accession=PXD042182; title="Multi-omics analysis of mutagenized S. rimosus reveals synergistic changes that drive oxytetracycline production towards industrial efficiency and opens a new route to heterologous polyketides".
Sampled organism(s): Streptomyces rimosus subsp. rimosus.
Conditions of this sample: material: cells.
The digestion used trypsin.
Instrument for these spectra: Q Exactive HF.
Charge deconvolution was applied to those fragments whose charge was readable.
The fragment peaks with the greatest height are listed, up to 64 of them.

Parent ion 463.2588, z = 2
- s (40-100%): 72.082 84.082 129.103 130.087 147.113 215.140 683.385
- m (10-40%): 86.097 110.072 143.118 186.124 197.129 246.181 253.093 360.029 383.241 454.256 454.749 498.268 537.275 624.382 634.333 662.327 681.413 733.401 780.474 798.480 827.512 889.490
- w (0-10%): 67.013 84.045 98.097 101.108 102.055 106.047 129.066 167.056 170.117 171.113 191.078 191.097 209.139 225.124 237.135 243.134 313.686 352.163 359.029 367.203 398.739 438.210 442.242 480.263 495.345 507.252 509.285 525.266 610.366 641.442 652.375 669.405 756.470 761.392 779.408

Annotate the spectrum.
147.113 = y1 +K | 246.181 = y2 +V | 383.241 = y3 +H | 498.268 = y4 +D | 313.686 = y5++ +K | 683.385 = y6 +G | 398.739 = y7++ +I | 243.134 = b2 +EI | 779.408 = b7 | 129.103 = y1-H2O | 130.087 = y1-NH3 | 480.263 = y4-H2O | 225.124 = b2-H2O | 525.266 = b5-H2O | 662.327 = b6-H2O | 761.392 = b7-H2O | 102.055 = a1 | 215.140 = a2 | 454.256 = precursor-H2O++ | 454.749 = precursor-NH3++ | 143.118 = IG-CO internal | 171.113 = IG internal | 186.124 = GK internal | 209.139 = HV-CO internal | 237.135 = HV internal | 253.093 = DH internal | 352.163 = DHV internal | 438.210 = GKDH internal | 72.082 = imm V | 84.045 = imm E-H2O | 84.082 = imm K-NH3 | 86.097 = imm L/I | 101.108 = imm K | 110.072 = imm H

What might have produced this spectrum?
EIGKDHVK (99%)

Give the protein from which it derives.
High-affinity zinc uptake system binding-protein ZnuA (znuA, A0ABY3Z6J1), residues 42 to 49.